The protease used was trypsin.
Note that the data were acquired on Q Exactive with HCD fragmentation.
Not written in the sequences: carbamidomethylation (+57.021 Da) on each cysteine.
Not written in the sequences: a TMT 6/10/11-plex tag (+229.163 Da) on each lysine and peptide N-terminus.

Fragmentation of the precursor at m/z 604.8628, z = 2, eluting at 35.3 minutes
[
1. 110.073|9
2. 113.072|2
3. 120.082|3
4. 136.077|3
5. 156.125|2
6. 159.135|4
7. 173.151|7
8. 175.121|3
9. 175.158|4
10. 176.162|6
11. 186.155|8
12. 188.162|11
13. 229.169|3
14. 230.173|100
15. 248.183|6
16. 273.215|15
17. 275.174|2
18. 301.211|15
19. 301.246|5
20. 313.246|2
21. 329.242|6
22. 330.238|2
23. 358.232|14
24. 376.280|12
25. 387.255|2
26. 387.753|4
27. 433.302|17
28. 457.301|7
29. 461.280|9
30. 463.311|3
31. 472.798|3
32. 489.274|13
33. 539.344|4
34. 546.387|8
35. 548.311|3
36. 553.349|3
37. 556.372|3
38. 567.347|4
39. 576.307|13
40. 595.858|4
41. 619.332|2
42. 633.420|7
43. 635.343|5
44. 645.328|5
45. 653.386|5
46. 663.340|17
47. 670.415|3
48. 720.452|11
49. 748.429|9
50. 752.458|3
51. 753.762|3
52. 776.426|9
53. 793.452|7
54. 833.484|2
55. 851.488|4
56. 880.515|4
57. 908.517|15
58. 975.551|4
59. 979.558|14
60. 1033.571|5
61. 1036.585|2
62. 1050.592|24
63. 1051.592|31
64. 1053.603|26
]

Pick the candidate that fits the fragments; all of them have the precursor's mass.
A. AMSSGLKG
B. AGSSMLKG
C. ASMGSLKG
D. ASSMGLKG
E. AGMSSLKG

E
Ion matches (b and y): 7 for A, 9 for B, 9 for C, 7 for D and 13 for E.

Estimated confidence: 0.99
Assignments:
230.173	whole tag
273.215	a1
301.211	b1
330.238	a2
358.232	b2
433.302	y2
461.280	a3
489.274	b3
546.387	y3
548.311	a4
567.347	b7(2+)
576.307	b4
595.858	precursor-H2O(2+)
633.420	y4
635.343	a5
645.328	b5-H2O
663.340	b5
720.452	y5
748.429	a6
776.426	b6
833.484	y6-H2O
851.488	y6
908.517	y7